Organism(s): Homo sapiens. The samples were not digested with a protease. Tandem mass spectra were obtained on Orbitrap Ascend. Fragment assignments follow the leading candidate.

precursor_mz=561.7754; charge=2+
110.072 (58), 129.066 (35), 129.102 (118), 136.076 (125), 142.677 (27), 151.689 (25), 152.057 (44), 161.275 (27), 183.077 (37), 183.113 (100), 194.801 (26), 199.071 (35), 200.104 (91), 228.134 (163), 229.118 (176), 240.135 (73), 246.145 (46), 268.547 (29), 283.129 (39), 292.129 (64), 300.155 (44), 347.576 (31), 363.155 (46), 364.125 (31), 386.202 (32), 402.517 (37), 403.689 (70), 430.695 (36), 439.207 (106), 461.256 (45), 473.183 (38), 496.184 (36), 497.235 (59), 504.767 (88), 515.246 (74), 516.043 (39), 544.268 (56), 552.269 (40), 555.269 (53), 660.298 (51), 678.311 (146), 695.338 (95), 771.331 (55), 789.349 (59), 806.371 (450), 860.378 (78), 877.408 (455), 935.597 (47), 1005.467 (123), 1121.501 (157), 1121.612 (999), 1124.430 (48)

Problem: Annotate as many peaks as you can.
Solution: 246.145 [y2] | 386.202 [b3] | 515.246 [b4] | 678.311 [b5] | 806.371 [b6] | 403.689 [b6++] | 877.408 [b7] | 439.207 [b7++] | 1005.467 [b8] | 228.134 [y2-H2O] | 229.118 [y2-NH3] | 300.155 [y3-NH3] | 240.135 [b2-H2O] | 497.235 [b4-H2O] | 660.298 [b5-H2O] | 789.349 [b6-NH3] | 860.378 [b7-NH3] | 430.695 [b7-NH3++] | 200.104 [internal QA] | 292.129 [internal YQ] | 136.076 [immonium Y]

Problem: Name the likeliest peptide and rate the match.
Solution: KEQEYQAQV, probability 99%

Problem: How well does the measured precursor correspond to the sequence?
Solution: The calculated m/z is 561.7749, so the error is +0.8 ppm.

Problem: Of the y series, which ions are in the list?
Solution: y2.

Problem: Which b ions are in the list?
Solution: b3, b4, b5, b6, b7 and b8.